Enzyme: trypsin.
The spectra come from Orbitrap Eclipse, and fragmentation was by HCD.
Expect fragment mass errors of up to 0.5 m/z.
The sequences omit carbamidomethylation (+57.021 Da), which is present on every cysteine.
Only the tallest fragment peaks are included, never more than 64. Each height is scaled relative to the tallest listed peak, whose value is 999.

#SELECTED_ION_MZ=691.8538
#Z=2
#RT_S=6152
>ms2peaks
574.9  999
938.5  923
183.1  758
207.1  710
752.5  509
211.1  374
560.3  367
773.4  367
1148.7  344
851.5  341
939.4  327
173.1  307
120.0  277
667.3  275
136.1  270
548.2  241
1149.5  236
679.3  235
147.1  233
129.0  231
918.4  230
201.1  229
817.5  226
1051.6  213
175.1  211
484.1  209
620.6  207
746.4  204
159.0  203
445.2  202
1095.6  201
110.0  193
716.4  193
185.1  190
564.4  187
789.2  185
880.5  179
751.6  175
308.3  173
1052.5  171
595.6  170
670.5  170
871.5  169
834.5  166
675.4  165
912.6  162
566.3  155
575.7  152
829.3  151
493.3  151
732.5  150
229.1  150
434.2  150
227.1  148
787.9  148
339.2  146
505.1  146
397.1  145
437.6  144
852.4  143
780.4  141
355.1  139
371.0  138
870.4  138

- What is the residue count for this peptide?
  11 residues long.

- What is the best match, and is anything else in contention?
  SFPLWYEEALK (99%)

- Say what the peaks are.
  immonium F 120.0
immonium Y 136.1
y_1+ 147.1
immonium W 159.0
a_2+ 207.1
y_9++ 574.9
y_6+ 752.5
y_7+ 938.5
y_7+ 13C 939.4
y_8+ 1051.6
a_9+ 1095.6
y_9+ 1148.7
y_9+ 13C 1149.5

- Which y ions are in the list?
  y1, y6, y7, y8 and y9.

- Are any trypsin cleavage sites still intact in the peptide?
  Zero missed sites.

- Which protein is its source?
  Melanoma-associated antigen 10 (MAGEA10, P43363), residues 325 to 335.